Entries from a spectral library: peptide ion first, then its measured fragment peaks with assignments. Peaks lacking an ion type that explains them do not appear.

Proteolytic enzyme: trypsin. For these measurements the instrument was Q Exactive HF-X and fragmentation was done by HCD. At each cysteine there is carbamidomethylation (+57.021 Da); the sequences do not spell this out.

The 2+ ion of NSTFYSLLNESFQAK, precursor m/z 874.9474
- 285.123 / 1.000 "b3-H2O"
- 1136.610 / 0.879 "y10"
- 823.405 / 0.675 "y7"
- 936.491 / 0.669 "y8"
- 202.085 / 0.610 "b2"
- 1299.676 / 0.566 "y11"
- 432.194 / 0.492 "b4-H2O"
- 580.317 / 0.385 "y5"
- 120.083 / 0.378 "imm F"
- 1049.579 / 0.330 "y9"
- 303.134 / 0.263 "b3"
- 709.363 / 0.237 "y6"
- 1446.749 / 0.235 "y12"
- 493.284 / 0.230 "y4"
- 218.153 / 0.228 "y2"
- 221.132 / 0.197 "int(TF-CO)"
- 174.090 / 0.191 "a2"
- 147.115 / 0.177 "y1"
- 129.104 / 0.172 "y1-H2O"
- 136.078 / 0.168 "imm Y"
- 346.216 / 0.168 "y3"
- 249.127 / 0.163 "int(TF)"
- 329.186 / 0.129 "y3-NH3"
- 450.203 / 0.125 "b4"
- 201.126 / 0.110 "y2-NH3"
- 613.274 / 0.101 "b5"
- 275.138 / 0.096 "a3"
- 228.138 / 0.086 "int(LN)"
- 328.204 / 0.082 "y3-H2O"
- 130.088 / 0.081 "y1-NH3"
- 919.469 / 0.077 "y8-NH3"
- 231.117 / 0.075 "int(TF-H2O)"
- 101.073 / 0.071 "imm Q"
- 1119.594 / 0.067 "y10-NH3"
- 244.097 / 0.067 "int(NE)"
Chance of being right: 0.90

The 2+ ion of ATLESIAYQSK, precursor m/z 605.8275
- 796.431 / 1.000 "y7"
- 596.313 / 0.728 "y5"
- 925.476 / 0.655 "y8"
- 268.169 / 0.636 "b3-H2O"
- 525.274 / 0.460 "y4"
- 215.142 / 0.419 "int(TL)"
- 173.095 / 0.383 "b2"
- 243.137 / 0.382 "int(LE)"
- 145.099 / 0.316 "a2"
- 1038.561 / 0.300 "y9"
- 234.148 / 0.293 "y2"
- 709.397 / 0.270 "y6"
- 362.209 / 0.248 "y3"
- 187.147 / 0.233 "int(TL-CO)"
- 345.183 / 0.182 "y3-NH3"
- 907.465 / 0.168 "y8-H2O"
- 344.194 / 0.159 "y3-H2O"
- 129.104 / 0.138 "y1-H2O"
- 155.084 / 0.132 "b2-H2O"
- 136.078 / 0.129 "imm Y"
- 157.136 / 0.124 "int(IA-CO)"
- 330.170 / 0.119 "int(LES)"
- 312.160 / 0.115 "int(LES-H2O)"
- 147.115 / 0.113 "y1"
- 292.133 / 0.087 "int(YQ)"
- 272.163 / 0.080 "int(SIA)"
- 185.131 / 0.074 "int(IA)"
- 197.131 / 0.072 "int(TL-H2O)"
- 484.246 / 0.065 "b5-H2O"
- 286.181 / 0.063 "b3"
- 355.204 / 0.061 "y6++"
- 415.224 / 0.061 "b4"
- 130.088 / 0.055 "y1-NH3"
- 201.126 / 0.055 "int(SI)"
- 387.233 / 0.053 "a4"
- 101.073 / 0.051 "imm Q"
- 173.130 / 0.050 "int(SI-CO)"
- 235.111 / 0.048 "int(AY)"
- 216.138 / 0.046 "y2-H2O"
- 401.209 / 0.045 "int(ESIA)"
- 207.116 / 0.042 "int(AY-CO)"
Chance of being right: 0.99